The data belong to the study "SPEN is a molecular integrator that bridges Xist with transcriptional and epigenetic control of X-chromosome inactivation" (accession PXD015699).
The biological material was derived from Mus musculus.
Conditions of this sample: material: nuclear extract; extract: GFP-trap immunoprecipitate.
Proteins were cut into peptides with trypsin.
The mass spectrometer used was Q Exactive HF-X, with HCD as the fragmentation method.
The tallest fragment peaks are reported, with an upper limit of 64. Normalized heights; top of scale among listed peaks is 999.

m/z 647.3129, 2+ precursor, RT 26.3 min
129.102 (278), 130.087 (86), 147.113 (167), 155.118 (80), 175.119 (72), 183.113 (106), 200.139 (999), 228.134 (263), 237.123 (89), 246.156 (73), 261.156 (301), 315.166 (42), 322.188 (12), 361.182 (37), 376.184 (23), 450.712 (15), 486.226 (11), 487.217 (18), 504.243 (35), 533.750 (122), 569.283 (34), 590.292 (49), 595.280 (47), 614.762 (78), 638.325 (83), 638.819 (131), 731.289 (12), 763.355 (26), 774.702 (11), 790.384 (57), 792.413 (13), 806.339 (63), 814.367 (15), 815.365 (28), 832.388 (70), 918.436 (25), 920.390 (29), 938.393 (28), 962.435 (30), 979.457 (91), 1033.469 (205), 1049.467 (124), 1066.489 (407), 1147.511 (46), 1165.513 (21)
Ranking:
1) NISFGRDQDNK (prob. 99%)
Modifications: none; Monoisotopic mass: 1292.6109 Da; Cleavages seen: 8 of 10; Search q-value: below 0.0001; Neutral mass: 1292.611 Da; Residues the ladder does not order: G5-D7
Ion assignments:
200.139	a2
1066.489	y9
261.156	y2
129.102	y1-H2O
228.134	b2
1033.469	b9
147.113	y1
1049.467	y9-NH3
533.750	y9 2+
979.457	y8
130.087	y1-NH3
832.388	y7
790.384	b7
590.292	y10 2+
1147.511	b10
315.166	b3
504.243	y4
962.435	y8-NH3
815.365	y7-NH3
918.436	b8
376.184	y3
487.217	y4-NH3
486.226	y4-H2O